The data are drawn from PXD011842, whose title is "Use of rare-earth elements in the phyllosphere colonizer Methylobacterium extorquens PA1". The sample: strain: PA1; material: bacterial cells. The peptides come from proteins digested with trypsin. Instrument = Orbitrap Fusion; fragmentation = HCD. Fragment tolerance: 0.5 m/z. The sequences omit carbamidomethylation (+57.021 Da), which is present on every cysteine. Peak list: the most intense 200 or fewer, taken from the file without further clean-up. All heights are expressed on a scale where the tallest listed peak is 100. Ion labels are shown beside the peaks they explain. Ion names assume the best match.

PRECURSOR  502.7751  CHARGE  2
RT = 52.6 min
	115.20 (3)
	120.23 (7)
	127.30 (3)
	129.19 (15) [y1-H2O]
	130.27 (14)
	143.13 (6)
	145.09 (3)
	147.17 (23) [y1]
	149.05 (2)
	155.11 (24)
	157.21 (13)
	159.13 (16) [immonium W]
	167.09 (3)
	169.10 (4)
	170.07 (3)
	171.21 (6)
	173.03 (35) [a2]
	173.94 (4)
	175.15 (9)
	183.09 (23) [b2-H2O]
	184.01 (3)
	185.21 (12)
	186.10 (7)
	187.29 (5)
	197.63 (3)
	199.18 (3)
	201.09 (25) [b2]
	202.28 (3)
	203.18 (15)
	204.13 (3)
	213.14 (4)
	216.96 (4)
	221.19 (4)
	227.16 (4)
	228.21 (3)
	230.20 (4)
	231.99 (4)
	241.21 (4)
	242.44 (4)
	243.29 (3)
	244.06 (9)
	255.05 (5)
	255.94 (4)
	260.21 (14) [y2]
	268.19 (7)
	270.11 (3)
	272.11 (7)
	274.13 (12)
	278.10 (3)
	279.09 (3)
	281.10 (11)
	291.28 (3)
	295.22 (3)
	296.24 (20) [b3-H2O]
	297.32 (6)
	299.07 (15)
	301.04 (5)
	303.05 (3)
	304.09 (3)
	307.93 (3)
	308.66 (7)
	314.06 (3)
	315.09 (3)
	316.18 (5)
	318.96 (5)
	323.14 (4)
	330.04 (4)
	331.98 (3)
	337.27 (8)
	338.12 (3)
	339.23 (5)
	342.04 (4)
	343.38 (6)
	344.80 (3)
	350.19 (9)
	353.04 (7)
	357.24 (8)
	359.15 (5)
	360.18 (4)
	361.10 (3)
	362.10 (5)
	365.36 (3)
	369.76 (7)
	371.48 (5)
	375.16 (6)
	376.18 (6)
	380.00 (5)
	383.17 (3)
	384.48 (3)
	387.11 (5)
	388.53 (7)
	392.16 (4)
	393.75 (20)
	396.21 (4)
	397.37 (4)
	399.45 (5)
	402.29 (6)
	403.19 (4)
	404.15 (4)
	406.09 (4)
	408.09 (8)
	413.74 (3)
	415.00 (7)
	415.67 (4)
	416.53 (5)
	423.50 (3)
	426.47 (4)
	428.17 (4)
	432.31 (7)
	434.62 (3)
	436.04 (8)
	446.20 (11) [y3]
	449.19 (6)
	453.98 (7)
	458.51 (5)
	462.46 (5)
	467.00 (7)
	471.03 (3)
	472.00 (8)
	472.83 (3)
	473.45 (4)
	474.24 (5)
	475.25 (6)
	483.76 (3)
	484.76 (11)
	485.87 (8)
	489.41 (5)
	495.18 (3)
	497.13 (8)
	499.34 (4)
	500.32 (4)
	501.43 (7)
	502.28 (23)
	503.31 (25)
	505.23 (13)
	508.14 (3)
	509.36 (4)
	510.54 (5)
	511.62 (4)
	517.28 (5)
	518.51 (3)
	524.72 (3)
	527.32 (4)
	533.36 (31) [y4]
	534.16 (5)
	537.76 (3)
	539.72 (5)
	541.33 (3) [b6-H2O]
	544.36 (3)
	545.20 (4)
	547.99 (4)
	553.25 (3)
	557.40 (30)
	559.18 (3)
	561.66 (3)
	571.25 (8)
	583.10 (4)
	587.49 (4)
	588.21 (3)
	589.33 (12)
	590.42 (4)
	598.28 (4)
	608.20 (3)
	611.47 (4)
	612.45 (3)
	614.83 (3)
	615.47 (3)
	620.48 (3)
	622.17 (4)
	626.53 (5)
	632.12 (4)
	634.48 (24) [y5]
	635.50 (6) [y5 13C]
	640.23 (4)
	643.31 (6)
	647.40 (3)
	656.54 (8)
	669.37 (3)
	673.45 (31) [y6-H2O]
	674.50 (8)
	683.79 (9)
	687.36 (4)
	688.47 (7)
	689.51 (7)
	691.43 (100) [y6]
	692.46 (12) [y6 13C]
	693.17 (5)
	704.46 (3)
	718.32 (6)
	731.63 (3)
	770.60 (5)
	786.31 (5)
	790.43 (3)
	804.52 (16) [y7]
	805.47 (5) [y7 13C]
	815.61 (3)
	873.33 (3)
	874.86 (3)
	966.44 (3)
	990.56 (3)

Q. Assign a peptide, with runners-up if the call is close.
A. EALGTSWIK, confident, 99%

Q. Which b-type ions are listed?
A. b2.

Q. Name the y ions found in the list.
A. y1, y2, y3, y4, y5, y6 and y7.

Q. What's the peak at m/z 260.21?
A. The peak at m/z 260.21 comes from y2, that is, the last 2 residues (IK), charge 1+.

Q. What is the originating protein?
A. Multifunctional fusion protein (thiG, A0A2N9AY95), residues 106 to 114.